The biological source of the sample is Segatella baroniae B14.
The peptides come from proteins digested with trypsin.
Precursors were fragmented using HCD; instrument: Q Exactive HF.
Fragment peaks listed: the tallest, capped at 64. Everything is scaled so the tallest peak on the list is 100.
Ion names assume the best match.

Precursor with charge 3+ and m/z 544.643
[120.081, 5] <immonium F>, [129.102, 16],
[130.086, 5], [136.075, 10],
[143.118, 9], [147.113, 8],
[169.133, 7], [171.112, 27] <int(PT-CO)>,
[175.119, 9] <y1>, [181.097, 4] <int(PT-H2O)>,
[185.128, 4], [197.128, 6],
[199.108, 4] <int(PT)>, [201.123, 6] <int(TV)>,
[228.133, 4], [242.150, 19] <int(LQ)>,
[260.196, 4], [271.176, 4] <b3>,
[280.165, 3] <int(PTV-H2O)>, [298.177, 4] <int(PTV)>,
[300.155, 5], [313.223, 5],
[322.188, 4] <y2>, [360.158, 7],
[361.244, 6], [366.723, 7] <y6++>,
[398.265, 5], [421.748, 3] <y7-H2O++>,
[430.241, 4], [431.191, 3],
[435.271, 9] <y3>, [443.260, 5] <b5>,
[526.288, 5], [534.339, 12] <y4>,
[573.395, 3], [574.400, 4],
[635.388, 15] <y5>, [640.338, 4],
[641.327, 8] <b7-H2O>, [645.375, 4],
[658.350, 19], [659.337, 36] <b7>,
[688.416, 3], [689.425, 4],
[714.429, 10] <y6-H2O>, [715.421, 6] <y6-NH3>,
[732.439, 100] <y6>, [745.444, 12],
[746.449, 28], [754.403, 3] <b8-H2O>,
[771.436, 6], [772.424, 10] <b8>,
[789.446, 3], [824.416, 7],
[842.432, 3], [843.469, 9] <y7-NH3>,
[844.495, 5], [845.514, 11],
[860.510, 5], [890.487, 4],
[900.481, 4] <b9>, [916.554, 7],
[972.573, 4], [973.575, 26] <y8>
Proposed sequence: KAATATN(deam)LQPTVLFR
Conf.: good, 85%
Alternative assignments: KAATATNLQPTVLFR picked at isotope +1 - speculative, 15%
A deamidated peptide is hard to tell from a heavier isotope of the unmodified one.
Modifications: deamidation on N7
Elemental formula: C73H122N20O22
Theoretical neutral mass: 1630.9043 Da
Cleavages seen: 10 of 14
Source protein: Putative immunoreactive 43 kDa antigen PG32 (PBR_2501, D8DZE1)
Location: 265-279
Species: Segatella baroniae
Precursor neutral mass: 1630.907 Da
Order not shown by the fragments: K1-A3, T4-A5, T6-N7